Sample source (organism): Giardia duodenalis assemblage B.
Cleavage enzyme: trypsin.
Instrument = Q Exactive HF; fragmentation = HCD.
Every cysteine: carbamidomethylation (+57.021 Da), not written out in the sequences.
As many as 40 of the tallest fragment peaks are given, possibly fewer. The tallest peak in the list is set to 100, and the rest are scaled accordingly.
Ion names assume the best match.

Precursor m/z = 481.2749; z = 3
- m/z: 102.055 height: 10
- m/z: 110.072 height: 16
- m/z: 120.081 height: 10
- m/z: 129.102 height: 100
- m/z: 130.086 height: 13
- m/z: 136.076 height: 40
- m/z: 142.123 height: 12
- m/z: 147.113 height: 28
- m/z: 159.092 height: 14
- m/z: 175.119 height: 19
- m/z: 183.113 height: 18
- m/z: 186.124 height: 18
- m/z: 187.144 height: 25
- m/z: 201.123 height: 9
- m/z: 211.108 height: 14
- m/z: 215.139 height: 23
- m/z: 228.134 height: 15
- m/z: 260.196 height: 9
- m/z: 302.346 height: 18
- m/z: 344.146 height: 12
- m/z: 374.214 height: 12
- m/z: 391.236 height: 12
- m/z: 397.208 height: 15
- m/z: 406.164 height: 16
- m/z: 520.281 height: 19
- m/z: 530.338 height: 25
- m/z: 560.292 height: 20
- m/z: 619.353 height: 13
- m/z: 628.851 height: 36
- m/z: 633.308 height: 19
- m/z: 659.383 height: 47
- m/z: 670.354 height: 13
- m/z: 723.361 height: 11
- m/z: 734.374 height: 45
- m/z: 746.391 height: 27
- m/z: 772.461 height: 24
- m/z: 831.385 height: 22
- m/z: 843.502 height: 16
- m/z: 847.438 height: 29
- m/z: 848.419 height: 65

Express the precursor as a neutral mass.
1440.803 Da; that is (m/z − 1.00728) times 3.

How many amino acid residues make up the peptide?
The peptide is 13 residues long.

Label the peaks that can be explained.
147.113: y1 +K | 530.338: y4 +NIR | 659.383: y5 +E | 772.461: y6 +L | 843.502: y7 +A | 628.851: y11++ | 186.124: b2 +GK | 670.354: b7 | 129.102: y1-H2O | 130.086: y1-NH3 | 102.055: imm(E)

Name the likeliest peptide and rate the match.
GKGVEQALENIRK
Match confidence: 0.99
Lower-ranked matches: none
Likely interfering peptide: LNDVEMIK (2+, m/z 481.26): 228.134: b2 | 260.196: y2 | 391.236: y3 | 520.281: y4 | 734.374: y6 | 848.419: y7